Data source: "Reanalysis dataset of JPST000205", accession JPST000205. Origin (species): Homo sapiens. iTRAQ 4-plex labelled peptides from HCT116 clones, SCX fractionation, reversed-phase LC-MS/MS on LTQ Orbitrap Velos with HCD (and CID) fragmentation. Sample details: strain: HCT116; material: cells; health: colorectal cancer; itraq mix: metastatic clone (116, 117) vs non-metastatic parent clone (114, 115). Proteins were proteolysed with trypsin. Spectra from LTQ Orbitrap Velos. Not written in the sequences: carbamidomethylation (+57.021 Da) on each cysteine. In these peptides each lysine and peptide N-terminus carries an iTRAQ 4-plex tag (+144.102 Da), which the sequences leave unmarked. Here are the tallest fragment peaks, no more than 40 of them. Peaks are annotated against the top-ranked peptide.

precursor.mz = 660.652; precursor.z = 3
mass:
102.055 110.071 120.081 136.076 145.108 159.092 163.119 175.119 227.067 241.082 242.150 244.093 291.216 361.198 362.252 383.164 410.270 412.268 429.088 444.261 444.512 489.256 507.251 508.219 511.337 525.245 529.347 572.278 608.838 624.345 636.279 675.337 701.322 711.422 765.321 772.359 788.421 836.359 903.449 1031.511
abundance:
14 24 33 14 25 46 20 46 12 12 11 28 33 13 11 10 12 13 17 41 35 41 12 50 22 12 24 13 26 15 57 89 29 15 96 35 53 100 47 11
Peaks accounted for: {"102.06": "E immonium", "145.11": "tag ion", "159.09": "W immonium", "175.12": "y_1", "242.15": "int IQ", "244.09": "int DQ", "361.20": "y_2", "489.26": "y_3", "507.25": "y_7-H2O++", "508.22": "b_3", "572.28": "b_4-CH4SO", "636.28": "b_4", "675.34": "y_4", "701.32": "b_5-CH4SO", "765.32": "b_5", "772.36": "b_6-CH4SO", "788.42": "y_5", "836.36": "b_6", "903.45": "y_6", "1031.51": "y_7"}
Match: M[+15.9949]TDQEAIQDLWQWR
Confidence in the match: 99%
Theoretical neutral mass: 1978.9329 Da
Matched intensity: 67%
Bond coverage: 11 of 13
Protein match: Nucleophosmin (NPM1, P06748)
Position in protein: 278-291